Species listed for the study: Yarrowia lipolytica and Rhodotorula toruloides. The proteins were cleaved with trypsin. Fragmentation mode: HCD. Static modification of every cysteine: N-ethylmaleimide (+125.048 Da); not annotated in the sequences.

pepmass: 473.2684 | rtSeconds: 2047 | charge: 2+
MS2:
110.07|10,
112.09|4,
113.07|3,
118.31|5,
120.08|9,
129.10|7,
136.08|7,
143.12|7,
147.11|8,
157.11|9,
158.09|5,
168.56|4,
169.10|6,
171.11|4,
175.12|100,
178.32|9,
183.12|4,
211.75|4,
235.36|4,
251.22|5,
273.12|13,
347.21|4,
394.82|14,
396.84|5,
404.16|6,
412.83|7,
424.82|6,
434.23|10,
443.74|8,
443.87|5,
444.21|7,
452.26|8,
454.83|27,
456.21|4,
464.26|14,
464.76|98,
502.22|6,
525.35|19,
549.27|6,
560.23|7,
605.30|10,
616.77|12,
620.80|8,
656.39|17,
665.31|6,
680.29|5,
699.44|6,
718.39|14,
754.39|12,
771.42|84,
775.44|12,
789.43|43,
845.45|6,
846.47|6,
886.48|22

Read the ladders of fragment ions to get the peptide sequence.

The precursor is at m/z 473.2684, its charge is 2+, and its neutral mass is 944.522 Da.

Starting from water plus a proton (19.018), the y series reads from the C-terminus:
y1 175.12: +156.10 = R
y 605.30: +430.18 = a stretch that the mass alone does not identify
y 718.39: +113.09 = L/I
y 789.43: +71.04 = A
The last y ion falls 156.10 short of MH+, which corresponds to R

b fragments, read from the N-terminus, starting with one proton (1.007):
b 525.35: +524.34 = a stretch that the mass alone does not identify
b 656.39: +131.04 = M
b 771.42: +115.03 = D
Difference between MH+ less water and the last b ion: 156.10 = R

Across the two ladders, b 525.35 to the complement of y 605.30: 184.11 = possibly A + L/I (order not shown)

Combined: RAL[184.11 Da]MDR. These steps give only the mass of each gap. Leu and Ile weigh the same, so both are written L.

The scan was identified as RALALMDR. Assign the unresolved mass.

Gap 184.11 -> AL (184.121)
Whole peptide: calculated 944.523 Da, measured 944.522.

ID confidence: very strong
Assignments: 175.12 = y(1); 605.30 = y(5); 718.39 = y(6); 789.43 = y(7); 525.35 = b(5); 656.39 = b(6); 771.42 = b(7); 157.11 = y(1)-H2O; 158.09 = y(1)-NH3; 273.12 = y(2)-NH3; 404.16 = y(3)-NH3; 754.39 = b(7)-NH3; 464.26 = p-H2O²⁺; 464.76 = p-NH3²⁺; 112.09 = imm. R-NH3